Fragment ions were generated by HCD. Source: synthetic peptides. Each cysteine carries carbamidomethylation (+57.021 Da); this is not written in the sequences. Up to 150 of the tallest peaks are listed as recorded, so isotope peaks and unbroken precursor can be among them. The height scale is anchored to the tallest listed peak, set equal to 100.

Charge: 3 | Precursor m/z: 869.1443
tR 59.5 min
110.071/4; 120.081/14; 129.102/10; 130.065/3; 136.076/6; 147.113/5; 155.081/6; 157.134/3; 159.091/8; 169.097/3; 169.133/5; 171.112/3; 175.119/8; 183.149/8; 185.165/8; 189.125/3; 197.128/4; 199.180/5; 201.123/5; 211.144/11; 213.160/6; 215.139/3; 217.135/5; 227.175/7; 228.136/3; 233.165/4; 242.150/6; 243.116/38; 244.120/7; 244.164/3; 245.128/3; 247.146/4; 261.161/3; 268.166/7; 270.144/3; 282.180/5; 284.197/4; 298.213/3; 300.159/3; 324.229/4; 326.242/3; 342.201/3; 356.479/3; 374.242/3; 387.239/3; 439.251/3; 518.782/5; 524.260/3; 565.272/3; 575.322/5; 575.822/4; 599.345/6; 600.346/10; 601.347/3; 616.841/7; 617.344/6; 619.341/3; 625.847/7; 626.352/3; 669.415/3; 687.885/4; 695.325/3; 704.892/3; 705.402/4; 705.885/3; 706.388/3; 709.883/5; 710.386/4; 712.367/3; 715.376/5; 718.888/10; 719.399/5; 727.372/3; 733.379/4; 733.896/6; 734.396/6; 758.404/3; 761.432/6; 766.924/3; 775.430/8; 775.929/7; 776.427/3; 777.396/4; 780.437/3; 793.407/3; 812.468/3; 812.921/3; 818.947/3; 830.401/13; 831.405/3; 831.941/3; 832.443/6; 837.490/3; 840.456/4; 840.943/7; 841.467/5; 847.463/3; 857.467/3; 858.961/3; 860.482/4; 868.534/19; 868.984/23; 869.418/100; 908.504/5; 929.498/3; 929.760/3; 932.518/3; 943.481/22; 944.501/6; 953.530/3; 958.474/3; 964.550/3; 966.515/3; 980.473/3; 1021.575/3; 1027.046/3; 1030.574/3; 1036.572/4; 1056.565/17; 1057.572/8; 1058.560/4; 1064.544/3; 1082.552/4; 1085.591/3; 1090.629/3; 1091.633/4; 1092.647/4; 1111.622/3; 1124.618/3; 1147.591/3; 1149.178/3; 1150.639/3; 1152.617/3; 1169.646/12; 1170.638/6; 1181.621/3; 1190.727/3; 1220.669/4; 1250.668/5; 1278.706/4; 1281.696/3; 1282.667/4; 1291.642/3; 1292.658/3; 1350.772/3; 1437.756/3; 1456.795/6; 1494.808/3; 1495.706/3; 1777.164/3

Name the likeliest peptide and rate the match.
PGIFKDLHQLTWLILDDNPITR
Assignment confidence: 99%
Runners-up: -

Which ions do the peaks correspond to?
175.119 = y1, 600.346 = y5, 715.376 = y6, 830.401 = y7, 943.481 = y8, 1056.565 = y9, 1169.646 = y10, 1456.795 = y12, 155.081 = b2, 268.166 = b3, 908.504 = b8, 1036.572 = b9, 518.782 = b9(2+), 575.322 = b10(2+), 1250.668 = b11, 625.847 = b11(2+), 718.888 = b12(2+), 775.430 = b13(2+), 1152.617 = y10-NH3, 840.456 = y14-H2O(2+), 840.943 = y14-NH3(2+), 616.841 = b11-H2O(2+), 709.883 = b12-H2O(2+), 766.924 = b13-NH3(2+), 342.201 = internal ILD, 110.071 = imm. H, 120.081 = imm. F, 159.091 = imm. W, 575.822 = b10(2+) iso1, 601.347 = y5 iso1, 617.344 = b11-H2O(2+) iso1, 626.352 = b11(2+) iso1, 710.386 = b12-H2O(2+) iso1, 775.929 = b13(2+) iso1, 776.427 = b13(2+) iso2, 831.405 = y7 iso1, 1057.572 = y9 iso1

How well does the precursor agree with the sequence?
The error is +1.8 ppm, given a calculated m/z of 869.1427.

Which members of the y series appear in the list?
y1, y5, y6, y7, y8, y9, y10 and y12.

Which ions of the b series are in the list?
b2, b3, b8, b9, b10, b11, b12 and b13.